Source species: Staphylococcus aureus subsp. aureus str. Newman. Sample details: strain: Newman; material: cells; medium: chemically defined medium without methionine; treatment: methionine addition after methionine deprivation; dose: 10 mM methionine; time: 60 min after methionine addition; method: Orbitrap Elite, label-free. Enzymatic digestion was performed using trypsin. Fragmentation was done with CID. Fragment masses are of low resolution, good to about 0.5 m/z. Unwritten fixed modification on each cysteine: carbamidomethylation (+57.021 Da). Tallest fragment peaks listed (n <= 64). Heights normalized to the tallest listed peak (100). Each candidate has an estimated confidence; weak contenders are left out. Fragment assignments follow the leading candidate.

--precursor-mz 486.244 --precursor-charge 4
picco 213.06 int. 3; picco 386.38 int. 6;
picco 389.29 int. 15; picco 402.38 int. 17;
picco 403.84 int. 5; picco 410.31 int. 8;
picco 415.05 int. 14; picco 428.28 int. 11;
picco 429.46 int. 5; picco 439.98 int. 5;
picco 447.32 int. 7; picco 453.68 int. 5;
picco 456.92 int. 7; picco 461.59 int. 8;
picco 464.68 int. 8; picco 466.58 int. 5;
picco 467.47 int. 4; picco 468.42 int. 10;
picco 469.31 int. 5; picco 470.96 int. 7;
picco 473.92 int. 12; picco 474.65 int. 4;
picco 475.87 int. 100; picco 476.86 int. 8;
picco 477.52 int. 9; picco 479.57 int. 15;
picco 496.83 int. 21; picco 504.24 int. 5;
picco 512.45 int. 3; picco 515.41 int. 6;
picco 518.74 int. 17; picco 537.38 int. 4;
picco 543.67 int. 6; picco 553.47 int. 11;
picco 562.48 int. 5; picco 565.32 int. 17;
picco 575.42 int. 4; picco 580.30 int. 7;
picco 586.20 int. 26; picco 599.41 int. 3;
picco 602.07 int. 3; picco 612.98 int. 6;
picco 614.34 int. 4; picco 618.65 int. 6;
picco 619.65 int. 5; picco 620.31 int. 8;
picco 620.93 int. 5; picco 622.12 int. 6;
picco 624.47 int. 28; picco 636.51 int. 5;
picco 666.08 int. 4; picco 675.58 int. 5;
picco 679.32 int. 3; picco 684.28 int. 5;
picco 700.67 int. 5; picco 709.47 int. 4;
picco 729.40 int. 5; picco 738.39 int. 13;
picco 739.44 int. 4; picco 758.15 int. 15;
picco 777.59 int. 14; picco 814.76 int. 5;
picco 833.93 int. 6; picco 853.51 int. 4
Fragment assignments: 389.29 y3, 402.38 b11³⁺, 410.31 b4-H2O, 428.28 b4 or b8²⁺, 475.87 y8²⁺, 496.83 b9²⁺, 504.24 y4, 518.74 b14³⁺, 575.42 y5, 586.20 y15³⁺, 624.47 y16³⁺, 709.47 y12²⁺, 738.39 y6, 739.44 y6 M+1, 758.15 y13²⁺, 777.59 b14²⁺, 853.51 y7
Likeliest peptide: ADKLPSKDHPDYADLEK
Chance of being right: 0.99
Modified residues: none
Calculated monoisotopic mass: 1940.9480 Da
Explained intensity: 51%
Measured neutral mass: 1940.947 Da
Stretches of unproven order: K3-L4, S6-H9, L15-K17